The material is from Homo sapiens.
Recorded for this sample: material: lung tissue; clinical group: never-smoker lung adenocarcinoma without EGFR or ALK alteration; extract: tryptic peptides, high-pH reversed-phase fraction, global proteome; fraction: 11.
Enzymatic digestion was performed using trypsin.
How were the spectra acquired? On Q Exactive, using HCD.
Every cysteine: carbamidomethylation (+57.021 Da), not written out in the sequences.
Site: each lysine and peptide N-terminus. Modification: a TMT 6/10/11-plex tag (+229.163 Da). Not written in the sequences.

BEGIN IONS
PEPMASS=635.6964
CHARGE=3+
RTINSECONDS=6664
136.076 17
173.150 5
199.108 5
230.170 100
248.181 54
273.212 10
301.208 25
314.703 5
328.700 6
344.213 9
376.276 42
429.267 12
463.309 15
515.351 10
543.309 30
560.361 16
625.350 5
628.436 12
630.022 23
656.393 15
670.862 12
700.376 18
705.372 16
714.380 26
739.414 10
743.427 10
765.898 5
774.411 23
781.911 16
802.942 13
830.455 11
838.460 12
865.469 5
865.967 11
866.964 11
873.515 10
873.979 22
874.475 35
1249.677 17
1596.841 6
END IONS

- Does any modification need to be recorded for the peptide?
  No, nothing to report.

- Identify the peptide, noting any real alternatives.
  1. AQNISSNANMLRK [firm, 99%]

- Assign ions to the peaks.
  230.170 [cleaved tag], 273.212 [a1+], 301.208 [b1+], 376.276 [y1+], 429.267 [b2+], 515.351 [y2-NH3+], 543.309 [b3+], 625.350 [y9++], 628.436 [y3-NH3+], 630.022 [precursor-NH3+++], 656.393 [b4+], 743.427 [b5+], 802.942 [y12++], 830.455 [b6+], 873.515 [y5-NH3+]

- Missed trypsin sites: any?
  1 missed: after R12.

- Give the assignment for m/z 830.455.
  Assignment for m/z 830.455: b6+, i.e. the first 6 residues (AQNISS), charge 1+.

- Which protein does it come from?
  Cytoskeleton-associated protein 5 (CKAP5, Q14008), residues 1442 to 1454.